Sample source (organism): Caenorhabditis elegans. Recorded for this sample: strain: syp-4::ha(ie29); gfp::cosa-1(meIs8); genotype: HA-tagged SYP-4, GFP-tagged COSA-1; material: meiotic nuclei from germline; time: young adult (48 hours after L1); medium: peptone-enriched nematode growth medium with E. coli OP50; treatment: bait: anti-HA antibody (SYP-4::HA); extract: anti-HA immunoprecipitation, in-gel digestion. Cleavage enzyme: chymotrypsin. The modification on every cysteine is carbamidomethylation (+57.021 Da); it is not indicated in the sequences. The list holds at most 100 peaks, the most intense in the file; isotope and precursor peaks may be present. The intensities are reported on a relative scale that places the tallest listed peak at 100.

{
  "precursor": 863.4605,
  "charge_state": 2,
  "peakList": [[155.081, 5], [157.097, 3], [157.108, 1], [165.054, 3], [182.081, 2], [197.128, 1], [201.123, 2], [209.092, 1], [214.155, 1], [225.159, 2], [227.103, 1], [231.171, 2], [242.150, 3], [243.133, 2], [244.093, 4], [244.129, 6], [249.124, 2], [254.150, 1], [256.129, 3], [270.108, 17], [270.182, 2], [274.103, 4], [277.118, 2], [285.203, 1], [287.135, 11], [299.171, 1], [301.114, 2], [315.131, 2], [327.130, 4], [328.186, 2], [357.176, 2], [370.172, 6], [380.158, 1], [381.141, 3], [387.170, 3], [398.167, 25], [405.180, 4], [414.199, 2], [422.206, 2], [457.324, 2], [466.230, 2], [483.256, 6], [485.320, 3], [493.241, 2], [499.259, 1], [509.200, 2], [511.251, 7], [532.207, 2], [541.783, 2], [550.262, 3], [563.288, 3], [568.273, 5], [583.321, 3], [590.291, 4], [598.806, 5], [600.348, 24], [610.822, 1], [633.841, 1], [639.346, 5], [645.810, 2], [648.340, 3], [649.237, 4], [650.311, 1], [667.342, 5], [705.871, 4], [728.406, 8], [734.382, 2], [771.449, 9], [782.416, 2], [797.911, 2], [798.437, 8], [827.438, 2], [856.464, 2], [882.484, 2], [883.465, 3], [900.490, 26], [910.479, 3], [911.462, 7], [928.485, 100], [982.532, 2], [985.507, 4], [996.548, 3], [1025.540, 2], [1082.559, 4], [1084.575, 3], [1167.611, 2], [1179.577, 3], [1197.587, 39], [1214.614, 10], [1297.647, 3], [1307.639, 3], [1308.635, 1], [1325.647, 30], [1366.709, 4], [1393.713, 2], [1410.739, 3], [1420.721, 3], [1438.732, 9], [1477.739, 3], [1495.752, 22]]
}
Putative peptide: RKTVDQAEPGDQLGVL
How sure: 99%
Modifications: none | Formula: C73H124N22O26 | Share of listed intensity explained: 71% | Precursor neutral mass: 1724.906 Da | Stretches of unproven order: R1-K2, T3-V4, A7-E8
Explained peaks:
ion	m/z
int(PG)	155.081
int(GV)	157.097
int(TV)	201.123
int(EP-H2O)	209.092
int(QL-CO)	214.155
int(EP)	227.103
y2	231.171
int(QL)	242.150
int(DQ)	244.093
int(PGD)	270.108
y3-H2O	270.182
b2	285.203
int(QLG)	299.171
int(GDQ)	301.114
int(DQA)	315.131
int(DQL)	357.176
int(PGDQ)	398.167
int(VDQA)	414.199
a4	457.324
b4	485.320
int(PGDQL)	511.251
b10 2+	541.783
int(PGDQLG)	568.273
b5-NH3	583.321
b11-H2O 2+	590.291
b5	600.348
b6	728.406
b7-NH3	782.416
b15 2+	797.911
y8	798.437
a8	900.490
b8-H2O	910.479
b8-NH3	911.462
b8	928.485
b9	1025.540
b10	1082.559
b11-H2O	1179.577
b11	1197.587
a12	1297.647
b12-H2O	1307.639
b12-H2O isotope	1308.635
b12	1325.647
a13	1410.739
b13-H2O	1420.721
b13	1438.732
b14-H2O	1477.739
b14	1495.752